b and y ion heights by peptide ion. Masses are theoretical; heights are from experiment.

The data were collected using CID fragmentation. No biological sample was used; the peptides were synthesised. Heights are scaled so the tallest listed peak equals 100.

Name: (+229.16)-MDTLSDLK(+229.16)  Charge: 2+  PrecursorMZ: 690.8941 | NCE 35
361.211 : 8 "b1"
376.276 : 17 "y1"
476.238 : 60 "b2"
489.360 : 100 "y2"
577.285 : 18 "b3"
604.387 : 9 "y3"
777.401 : 8 "b5"
804.503 : 10 "y5"
892.428 : 79 "b6"
905.551 : 49 "y6"
1005.512 : 9 "b7"
1020.577 : 17 "y7"

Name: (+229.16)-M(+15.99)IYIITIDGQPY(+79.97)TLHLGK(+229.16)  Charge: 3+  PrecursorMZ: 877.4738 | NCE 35
273.694 : 2 "y3 2+"
342.224 : 5 "y4 2+"
376.276 : 30 "y1"
377.206 : 8 "b1"
398.766 : 2 "y5 2+"
433.297 : 29 "y2"
449.290 : 3 "y6 2+"
490.290 : 8 "b2"
546.381 : 21 "y3"
570.804 : 6 "y7 2+"
619.331 : 100 "y8 2+"
653.353 : 10 "b3"
683.440 : 30 "y4"
711.871 : 57 "y10 2+"
766.437 : 29 "b4"
769.384 : 13 "y11 2+"
796.524 : 10 "y5"
879.521 : 6 "b5"
897.572 : 9 "y6"
932.992 : 7 "y14 2+"
980.569 : 13 "b6"
989.534 : 7 "y15 2+"
1043.020 : 19 "b15 2+"
1071.066 : 5 "y16 2+"
1093.653 : 8 "b7"
1099.562 : 15 "b16 2+"
1127.608 : 4 "y17 2+"
1128.073 : 11 "b17 2+"
1140.602 : 7 "y7"
1208.680 : 24 "b8"
1237.654 : 35 "y8"
1265.701 : 7 "b9"
1365.713 : 4 "y9"
1393.760 : 23 "b10"
1422.734 : 3 "y10"
1490.813 : 1 "b11"
1537.761 : 2 "y11"
1947.974 : 1 "b14"

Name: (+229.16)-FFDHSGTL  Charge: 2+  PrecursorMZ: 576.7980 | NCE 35
233.150 : 2 "y2"
290.171 : 2 "y3"
377.239 : 5 "b1"
388.700 : 26 "b4 2+"
432.216 : 48 "b5 2+"
460.727 : 29 "b6 2+"
511.251 : 100 "b7 2+"
514.262 : 10 "y5"
524.307 : 2 "b2"
629.289 : 1 "y6"
639.334 : 34 "b3"
776.393 : 55 "b4"
863.425 : 9 "b5"
920.446 : 4 "b6"

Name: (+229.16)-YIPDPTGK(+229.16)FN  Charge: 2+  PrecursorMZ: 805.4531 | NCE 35
393.234 : 34 "b1"
446.758 : 1 "y6 2+"
506.318 : 50 "b2"
552.798 : 1 "y8 2+"
609.340 : 2 "y9 2+"
665.892 : 9 "b8 2+"
694.409 : 3 "y4"
718.397 : 100 "b4"
739.426 : 11 "b9 2+"
892.509 : 86 "y6"
916.498 : 1 "b6"
973.519 : 2 "b7"
1007.536 : 2 "y7"
1104.589 : 51 "y8"
1217.673 : 6 "y9"

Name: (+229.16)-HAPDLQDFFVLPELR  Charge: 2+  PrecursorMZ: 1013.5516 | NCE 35
288.203 : 5 "y2"
367.229 : 36 "b1"
437.263 : 2 "y7 2+"
438.266 : 56 "b2"
503.761 : 5 "b7 2+"
514.298 : 29 "y4"
535.319 : 1 "b3"
577.296 : 5 "b8 2+"
627.382 : 14 "y5"
650.346 : 58 "b4"
700.364 : 4 "b10 2+"
726.451 : 6 "y6"
756.906 : 3 "b11 2+"
763.430 : 7 "b5"
869.954 : 2 "b13 2+"
873.519 : 9 "y7"
891.489 : 12 "b6"
926.496 : 3 "b14 2+"
1006.516 : 31 "b7"
1020.588 : 49 "y8"
1135.615 : 10 "y9"
1153.584 : 6 "b8"
1263.673 : 6 "y10"
1300.652 : 7 "b9"
1376.757 : 64 "y11"
1399.721 : 17 "b10"
1491.784 : 6 "y12"
1512.805 : 30 "b11"
1588.837 : 100 "y13"
1659.874 : 33 "y14"
1738.900 : 9 "b13"
1851.984 : 4 "b14"

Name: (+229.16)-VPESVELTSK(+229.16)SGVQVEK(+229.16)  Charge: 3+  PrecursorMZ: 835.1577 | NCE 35
329.239 : 24 "b1"
376.276 : 11 "y1"
505.318 : 7 "y2"
555.334 : 5 "b3"
604.387 : 7 "y3"
642.366 : 3 "b4"
666.916 : 3 "y8 2+"
710.432 : 8 "y9 2+"
732.445 : 8 "y4"
741.434 : 3 "b5"
760.956 : 5 "y10 2+"
764.953 : 4 "b10 2+"
808.469 : 7 "b11 2+"
817.498 : 13 "y11 2+"
836.980 : 2 "b12 2+"
870.477 : 6 "b6"
882.019 : 4 "y12 2+"
886.514 : 6 "b13 2+"
888.535 : 7 "y6"
931.554 : 3 "y13 2+"
950.543 : 11 "b14 2+"
975.070 : 10 "y14 2+"
975.567 : 20 "y7"
983.561 : 2 "b7"
1000.077 : 3 "b15 2+"
1039.591 : 2 "y15 2+"
1064.599 : 7 "b16 2+"
1084.609 : 2 "b8"
1088.117 : 100 "y16 2+"
1332.825 : 1 "y8"
1419.857 : 2 "y9"
1520.905 : 2 "y10"

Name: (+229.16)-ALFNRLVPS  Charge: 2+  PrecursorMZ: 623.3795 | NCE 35
203.103 : 11 "y2"
301.207 : 8 "b1"
302.171 : 2 "y3"
343.203 : 15 "y6 2+"
414.291 : 9 "b2"
415.255 : 3 "y4"
416.256 : 30 "b5 2+"
472.798 : 25 "b6 2+"
473.279 : 8 "y8 2+"
522.332 : 100 "b7 2+"
561.360 : 7 "b3"
571.356 : 19 "y5"
675.403 : 2 "b4"
685.399 : 3 "y6"
831.504 : 2 "b5"
832.468 : 10 "y7"
944.588 : 3 "b6"
945.552 : 12 "y8"
1043.656 : 26 "b7"

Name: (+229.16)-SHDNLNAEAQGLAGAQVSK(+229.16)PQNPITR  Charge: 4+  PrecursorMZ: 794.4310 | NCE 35
342.169 : 5 "b4 2+"
398.711 : 4 "b5 2+"
413.233 : 5 "y7 2+"
454.261 : 1 "b2"
455.733 : 14 "b6 2+"
456.944 : 1 "y10 3+"
486.303 : 2 "y4"
491.251 : 18 "b7 2+"
542.316 : 1 "y13 3+"
555.773 : 31 "b8 2+"
569.288 : 3 "b3"
591.291 : 20 "b9 2+"
591.861 : 27 "y8 2+"
600.346 : 8 "y5"
622.697 : 1 "y16 3+"
635.377 : 22 "y9 2+"
655.320 : 41 "b10 2+"
665.383 : 5 "y17 3+"
683.831 : 55 "b11 2+"
684.912 : 18 "y10 2+"
689.062 : 3 "y18 3+"
728.405 : 1 "y6"
732.076 : 5 "y19 3+"
740.373 : 29 "b12 2+"
748.941 : 8 "y11 2+"
775.892 : 67 "b13 2+"
784.089 : 1 "b19 3+"
784.460 : 9 "y12 2+"
804.402 : 7 "b14 2+"
812.970 : 100 "y13 2+"
825.458 : 40 "y7"
831.464 : 2 "y22 3+"
839.921 : 12 "b15 2+"
848.489 : 74 "y14 2+"
897.140 : 2 "b22 3+"
903.950 : 12 "b16 2+"
905.031 : 12 "y15 2+"
910.458 : 3 "b6"
933.542 : 63 "y16 2+"
953.484 : 22 "b17 2+"
981.495 : 3 "b7"
997.571 : 20 "y17 2+"
1033.089 : 27 "y18 2+"
1097.611 : 13 "y19 2+"
1110.538 : 3 "b8"
1133.129 : 8 "y20 2+"
1175.629 : 8 "b19 2+"
1181.575 : 5 "b9"
1182.716 : 3 "y8"
1190.151 : 4 "y21 2+"